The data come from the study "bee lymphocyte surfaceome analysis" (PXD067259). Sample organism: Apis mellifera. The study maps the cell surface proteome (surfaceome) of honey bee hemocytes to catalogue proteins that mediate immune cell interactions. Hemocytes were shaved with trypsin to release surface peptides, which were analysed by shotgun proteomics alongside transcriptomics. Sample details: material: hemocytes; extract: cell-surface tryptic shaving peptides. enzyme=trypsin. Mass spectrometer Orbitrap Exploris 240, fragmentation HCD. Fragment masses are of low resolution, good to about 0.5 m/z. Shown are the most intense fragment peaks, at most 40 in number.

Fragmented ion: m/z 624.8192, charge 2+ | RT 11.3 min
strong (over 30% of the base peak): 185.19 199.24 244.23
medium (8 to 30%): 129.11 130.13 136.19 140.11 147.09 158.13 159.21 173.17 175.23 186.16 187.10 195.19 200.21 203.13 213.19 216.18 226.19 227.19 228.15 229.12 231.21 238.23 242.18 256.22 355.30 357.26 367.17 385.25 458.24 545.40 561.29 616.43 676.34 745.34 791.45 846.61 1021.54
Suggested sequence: ETATTEASTLPK
Assignment confidence: 99%
Mods: none | Elemental formula: C52H89N13O22 | Calculated monoisotopic mass: 1247.6245 Da | Error: -0.5 ppm | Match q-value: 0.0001 | Protein: Uncharacterized protein LOC100576271 isoform X1 (LOC100576271, A0A7M7MP37) | Residues whose order the peaks leave open: E1-T2, A3-T4
What each peak is: 129.11: y(1)-H2O; 147.09: y(1); 203.13: a(2); 213.19: b(2)-H2O; 226.19: y(2)-H2O; 227.19: y(2)-NH3; 231.21: b(2); 244.23: y(2); 357.26: y(3); 385.25: b(4)-H2O; 458.24: y(4); 545.40: y(5); 616.43: y(6); 745.34: y(7); 791.45: b(8); 846.61: y(8)